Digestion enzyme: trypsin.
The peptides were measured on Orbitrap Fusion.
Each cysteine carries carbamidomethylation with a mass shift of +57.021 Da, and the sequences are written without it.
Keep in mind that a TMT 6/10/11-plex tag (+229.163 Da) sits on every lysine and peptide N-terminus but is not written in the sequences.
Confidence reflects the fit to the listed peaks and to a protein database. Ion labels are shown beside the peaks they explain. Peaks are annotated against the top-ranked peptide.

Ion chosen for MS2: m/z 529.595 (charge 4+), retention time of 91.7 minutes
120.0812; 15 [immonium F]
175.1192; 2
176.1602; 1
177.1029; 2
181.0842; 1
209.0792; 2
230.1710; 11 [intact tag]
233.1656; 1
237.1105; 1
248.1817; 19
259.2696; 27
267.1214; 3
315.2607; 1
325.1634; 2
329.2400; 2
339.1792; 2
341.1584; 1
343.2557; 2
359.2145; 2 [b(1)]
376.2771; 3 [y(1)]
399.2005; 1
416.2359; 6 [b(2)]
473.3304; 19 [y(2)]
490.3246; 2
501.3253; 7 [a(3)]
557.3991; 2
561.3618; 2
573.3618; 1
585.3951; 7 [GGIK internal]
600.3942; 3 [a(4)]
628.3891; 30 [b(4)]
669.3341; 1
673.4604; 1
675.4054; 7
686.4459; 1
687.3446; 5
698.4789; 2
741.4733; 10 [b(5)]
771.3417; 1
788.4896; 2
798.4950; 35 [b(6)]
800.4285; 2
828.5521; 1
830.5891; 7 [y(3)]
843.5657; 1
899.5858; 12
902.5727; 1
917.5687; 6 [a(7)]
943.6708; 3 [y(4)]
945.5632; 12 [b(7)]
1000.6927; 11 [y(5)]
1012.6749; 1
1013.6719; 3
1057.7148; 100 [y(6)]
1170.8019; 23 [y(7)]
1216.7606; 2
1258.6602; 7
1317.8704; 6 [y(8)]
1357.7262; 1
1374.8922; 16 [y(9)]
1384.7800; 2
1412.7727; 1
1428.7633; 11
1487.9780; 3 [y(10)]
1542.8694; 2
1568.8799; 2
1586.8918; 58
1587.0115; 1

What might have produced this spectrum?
{"EGIVLGFIGGIKPK": "99%"}

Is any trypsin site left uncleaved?
Missed cleavages: none.

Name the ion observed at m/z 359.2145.
m/z 359.2145 corresponds to b(1), i.e. the first residue (E), charge 1+.

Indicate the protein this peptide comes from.
Putative teichuronic acid biosynthesis glycosyltransferase TuaH (tuaH, O32267), residues 220 to 233.